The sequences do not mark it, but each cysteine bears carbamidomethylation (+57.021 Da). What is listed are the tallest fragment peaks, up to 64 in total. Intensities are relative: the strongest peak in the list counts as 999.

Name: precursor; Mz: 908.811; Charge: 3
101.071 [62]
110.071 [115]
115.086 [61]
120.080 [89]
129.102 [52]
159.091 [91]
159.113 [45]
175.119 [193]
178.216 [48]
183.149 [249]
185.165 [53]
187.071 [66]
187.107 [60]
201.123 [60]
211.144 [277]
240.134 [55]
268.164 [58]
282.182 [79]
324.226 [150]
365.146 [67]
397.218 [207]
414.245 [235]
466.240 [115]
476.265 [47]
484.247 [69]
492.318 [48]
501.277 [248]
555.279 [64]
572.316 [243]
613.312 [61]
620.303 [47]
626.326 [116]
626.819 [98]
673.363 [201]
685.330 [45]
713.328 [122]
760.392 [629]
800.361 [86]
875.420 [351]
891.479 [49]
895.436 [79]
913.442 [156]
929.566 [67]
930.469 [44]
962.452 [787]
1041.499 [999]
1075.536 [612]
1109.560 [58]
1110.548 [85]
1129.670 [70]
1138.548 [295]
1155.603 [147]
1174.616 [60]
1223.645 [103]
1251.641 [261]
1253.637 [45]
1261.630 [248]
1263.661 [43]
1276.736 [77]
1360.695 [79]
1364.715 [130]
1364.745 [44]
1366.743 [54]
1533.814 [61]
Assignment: GEELFHSLQPLLVSVLSDSTASPAAR
Probability correct: 0.99
Other possibilities: nothing close
Modifications: none; Calculated monoisotopic mass: 2723.4130 Da; Explained intensity: 83%; Residues the ladder does not order: G1-E2, E3-H6, P23-A25
Identified fragments:
101.071 [62] Imm-Q
110.071 [115] Imm-H
115.086 [61] n/a
120.080 [89] Imm-F
129.102 [52] n/a
159.091 [91] n/a
159.113 [45] int(VS-CO)
175.119 [193] y1
178.216 [48] n/a
183.149 [249] int(PL-CO)
185.165 [53] n/a
187.071 [66] b2
187.107 [60] int(VS)
201.123 [60] int(SL)
211.144 [277] int(PL)
240.134 [55] int(PAA)
268.164 [58] n/a
282.182 [79] n/a
324.226 [150] int(PLL)
365.146 [67] n/a
397.218 [207] y4-NH3
414.245 [235] y4
466.240 [115] int(HSLQ)
476.265 [47] n/a
484.247 [69] y5-NH3
492.318 [48] n/a
501.277 [248] y5
555.279 [64] n/a
572.316 [243] y6
613.312 [61] n/a
620.303 [47] n/a
626.326 [116] b11(2+)
626.819 [98] n/a
673.363 [201] y7
685.330 [45] a6
713.328 [122] b6
760.392 [629] y8
800.361 [86] b7
875.420 [351] y9
891.479 [49] n/a
895.436 [79] b8-H2O
913.442 [156] b8
929.566 [67] n/a
930.469 [44] n/a
962.452 [787] y10
1041.499 [999] b9
1075.536 [612] y11
1109.560 [58] n/a
1110.548 [85] n/a
1129.670 [70] n/a
1138.548 [295] b10
1155.603 [147] n/a
1174.616 [60] y12
1223.645 [103] a11
1251.641 [261] b11
1253.637 [45] n/a
1261.630 [248] y13
1263.661 [43] n/a
1276.736 [77] n/a
1360.695 [79] y14
1364.715 [130] b12
1364.745 [44] n/a
1366.743 [54] n/a
1533.814 [61] b14-NH3

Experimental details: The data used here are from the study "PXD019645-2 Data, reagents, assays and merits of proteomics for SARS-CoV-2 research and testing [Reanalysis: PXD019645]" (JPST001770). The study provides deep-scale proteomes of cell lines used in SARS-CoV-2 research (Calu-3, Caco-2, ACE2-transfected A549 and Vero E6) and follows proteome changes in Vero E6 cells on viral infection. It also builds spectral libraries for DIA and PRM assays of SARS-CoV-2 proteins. The enzyme used for digestion was trypsin. Mass spectrometer: Orbitrap Fusion Lumos.